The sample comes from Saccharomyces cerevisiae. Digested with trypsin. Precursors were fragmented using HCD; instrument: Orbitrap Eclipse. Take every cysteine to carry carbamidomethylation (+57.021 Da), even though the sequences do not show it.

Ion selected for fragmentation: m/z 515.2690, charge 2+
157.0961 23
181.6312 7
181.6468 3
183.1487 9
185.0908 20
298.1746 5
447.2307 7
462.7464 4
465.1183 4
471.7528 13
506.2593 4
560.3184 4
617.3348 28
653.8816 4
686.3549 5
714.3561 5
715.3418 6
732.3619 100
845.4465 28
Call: SPIN[+0.9840]GISNAR
Match probability: 0.99
Formula: C42H72N14O16; Error: -1.6 ppm; Matched intensity: 89%; Bonds covered: 6 of 9; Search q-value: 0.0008; From protein: PtdIns3K complex I subunit atg38 (ATG38, Q05789); Taxon: Saccharomyces cerevisiae; Residues whose order the peaks leave open: S7-R10
Ions assigned:
157.0961  a2
185.0908  b2
298.1746  b3
447.2307  y4
462.7464  y9-H2O^2
471.7528  y9^2
506.2593  precursor-H2O^2
560.3184  y5
617.3348  y6
714.3561  y7-H2O
715.3418  y7-NH3
732.3619  y7
845.4465  y8